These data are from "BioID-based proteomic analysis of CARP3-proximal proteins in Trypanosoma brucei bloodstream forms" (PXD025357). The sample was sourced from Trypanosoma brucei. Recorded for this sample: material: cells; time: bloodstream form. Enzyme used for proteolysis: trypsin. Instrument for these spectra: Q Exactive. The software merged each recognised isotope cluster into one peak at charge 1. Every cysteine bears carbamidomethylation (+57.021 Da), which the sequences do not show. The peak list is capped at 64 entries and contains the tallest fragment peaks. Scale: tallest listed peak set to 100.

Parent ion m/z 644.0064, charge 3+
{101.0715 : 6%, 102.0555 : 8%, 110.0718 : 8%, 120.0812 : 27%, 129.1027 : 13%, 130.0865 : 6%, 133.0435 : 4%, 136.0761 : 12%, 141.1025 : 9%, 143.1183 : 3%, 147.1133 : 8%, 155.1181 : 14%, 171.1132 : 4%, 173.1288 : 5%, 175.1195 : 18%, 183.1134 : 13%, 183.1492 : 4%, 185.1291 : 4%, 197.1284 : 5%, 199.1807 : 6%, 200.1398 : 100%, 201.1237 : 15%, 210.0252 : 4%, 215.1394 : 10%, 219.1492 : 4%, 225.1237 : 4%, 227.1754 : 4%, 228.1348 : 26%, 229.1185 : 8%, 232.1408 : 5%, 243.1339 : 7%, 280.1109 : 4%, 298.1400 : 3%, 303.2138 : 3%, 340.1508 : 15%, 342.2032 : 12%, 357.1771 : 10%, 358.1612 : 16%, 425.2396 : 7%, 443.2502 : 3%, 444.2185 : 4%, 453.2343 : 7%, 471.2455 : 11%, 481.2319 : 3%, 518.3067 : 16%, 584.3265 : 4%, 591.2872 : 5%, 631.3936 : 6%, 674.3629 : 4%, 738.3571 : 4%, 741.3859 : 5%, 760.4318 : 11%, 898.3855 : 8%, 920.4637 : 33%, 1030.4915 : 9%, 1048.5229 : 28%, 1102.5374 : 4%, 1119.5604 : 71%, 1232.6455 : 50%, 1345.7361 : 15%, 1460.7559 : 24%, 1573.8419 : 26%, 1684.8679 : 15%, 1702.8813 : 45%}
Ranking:
* NIELDILAQCEISQKR, probability 0.99
Elemental formula: C81H140N24O28S | Calculated mass: 1928.9990 Da | Precursor mass error: -0.8 ppm | Explained intensity: 78% | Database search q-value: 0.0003 | Precursor neutral mass: 1928.997 Da
Annotation:
101.0715: imm. Q
102.0555: imm. E
133.0435: imm. C(cam)
173.1288: int(IS-28)
175.1195: y1
183.1134: int(IS-18)
185.1291: int(LA)
199.1807: int(IL-28)
200.1398: a2
201.1237: int(IS)
215.1394: int(IE-28)
225.1237: int(IE-18)
227.1754: int(IL)
228.1348: b2
229.1185: int(LD)
243.1339: int(IE)
303.2138: y2
340.1508: b3-17
342.2032: int(LDI)
357.1771: b3
358.1612: int(ELD)
453.2343: b4-17
471.2455: int(IELD)
518.3067: y4
631.3936: y5
760.4318: y6
920.4637: y7
1048.5229: y8
1102.5374: y9-17
1119.5604: y9
1232.6455: y10
1345.7361: y11
1460.7559: y12
1573.8419: y13
1684.8679: y14-18
1702.8813: y14